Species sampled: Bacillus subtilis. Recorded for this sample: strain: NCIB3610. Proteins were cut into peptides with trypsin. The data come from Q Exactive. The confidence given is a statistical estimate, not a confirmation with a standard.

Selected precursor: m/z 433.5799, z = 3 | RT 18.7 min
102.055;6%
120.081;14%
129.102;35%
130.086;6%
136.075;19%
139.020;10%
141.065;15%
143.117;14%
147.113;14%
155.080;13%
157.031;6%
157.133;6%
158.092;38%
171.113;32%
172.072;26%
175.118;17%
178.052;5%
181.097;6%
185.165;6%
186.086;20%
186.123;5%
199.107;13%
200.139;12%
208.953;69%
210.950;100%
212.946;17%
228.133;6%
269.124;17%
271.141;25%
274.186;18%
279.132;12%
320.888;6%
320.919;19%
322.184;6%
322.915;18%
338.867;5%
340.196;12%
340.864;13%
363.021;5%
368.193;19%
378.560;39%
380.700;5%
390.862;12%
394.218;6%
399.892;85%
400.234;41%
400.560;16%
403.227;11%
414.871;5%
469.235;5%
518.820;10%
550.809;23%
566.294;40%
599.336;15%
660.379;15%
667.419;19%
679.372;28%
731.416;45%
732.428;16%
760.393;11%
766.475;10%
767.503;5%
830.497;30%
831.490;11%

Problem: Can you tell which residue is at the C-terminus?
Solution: Lysine (K)

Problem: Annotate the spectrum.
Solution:
ion	m/z
y1-H2O	129.102
y1-NH3	130.086
y1	147.113
a2	171.113
b2-H2O	181.097
b2	199.107
a3	228.133
y5-NH3^2	322.184
y11^3	399.892
b5	469.235
y10^2	550.809
y11^2	599.336
y5	660.379
y6-CH4SO	667.419
y6	731.416
y7	830.497

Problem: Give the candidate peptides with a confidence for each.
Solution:
1) TPGNVVALRPM[Oxidation]K (99%)